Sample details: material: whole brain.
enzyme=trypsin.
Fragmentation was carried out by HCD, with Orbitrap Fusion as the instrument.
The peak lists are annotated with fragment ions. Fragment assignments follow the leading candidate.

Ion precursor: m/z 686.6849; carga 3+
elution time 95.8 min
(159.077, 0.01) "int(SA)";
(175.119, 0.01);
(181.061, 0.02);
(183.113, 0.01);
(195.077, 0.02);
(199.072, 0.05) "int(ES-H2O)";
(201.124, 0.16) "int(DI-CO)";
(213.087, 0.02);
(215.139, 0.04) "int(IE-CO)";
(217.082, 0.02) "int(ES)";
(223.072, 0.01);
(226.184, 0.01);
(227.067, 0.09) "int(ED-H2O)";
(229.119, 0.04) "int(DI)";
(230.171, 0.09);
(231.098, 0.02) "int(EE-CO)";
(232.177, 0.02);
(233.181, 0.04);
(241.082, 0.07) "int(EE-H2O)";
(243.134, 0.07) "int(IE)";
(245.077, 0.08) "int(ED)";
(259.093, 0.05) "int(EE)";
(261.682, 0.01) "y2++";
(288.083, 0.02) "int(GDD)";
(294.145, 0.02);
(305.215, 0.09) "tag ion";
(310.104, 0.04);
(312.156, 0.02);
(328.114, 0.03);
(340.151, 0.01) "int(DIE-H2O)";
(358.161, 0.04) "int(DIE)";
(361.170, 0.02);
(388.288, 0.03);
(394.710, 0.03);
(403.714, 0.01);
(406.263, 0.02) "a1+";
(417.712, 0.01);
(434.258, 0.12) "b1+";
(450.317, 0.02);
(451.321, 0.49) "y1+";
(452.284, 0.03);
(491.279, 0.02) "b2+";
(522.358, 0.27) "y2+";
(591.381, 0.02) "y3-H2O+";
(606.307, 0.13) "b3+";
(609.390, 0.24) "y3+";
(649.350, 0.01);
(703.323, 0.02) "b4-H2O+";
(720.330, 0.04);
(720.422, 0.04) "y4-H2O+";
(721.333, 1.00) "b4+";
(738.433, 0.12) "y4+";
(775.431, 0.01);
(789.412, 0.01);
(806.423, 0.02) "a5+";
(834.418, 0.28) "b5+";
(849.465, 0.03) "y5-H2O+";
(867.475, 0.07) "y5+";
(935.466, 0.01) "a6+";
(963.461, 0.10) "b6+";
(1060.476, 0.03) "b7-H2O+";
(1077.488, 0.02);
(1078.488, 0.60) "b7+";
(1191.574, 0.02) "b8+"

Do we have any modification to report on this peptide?
Yes. On the peptide: a TMTpro tag on the N-terminus and a TMTpro tag on K13.

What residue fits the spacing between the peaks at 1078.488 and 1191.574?
The difference is 113.086, which corresponds to leucine or isoleucine (L/I), residue mass 113.084.

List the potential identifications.
[TMTpro]-EGDDIEDIEESAK[TMTpro]
Confidence: 0.99

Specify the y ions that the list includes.
y1, y2, y3, y4 and y5.

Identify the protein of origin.
WASH complex subunit 2 (Washc2, Q80X08), residues 265 to 277 (not unique: other genes encoding it, 2).

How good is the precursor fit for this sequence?
theoretical_mz=686.6839; error=+1.5 ppm.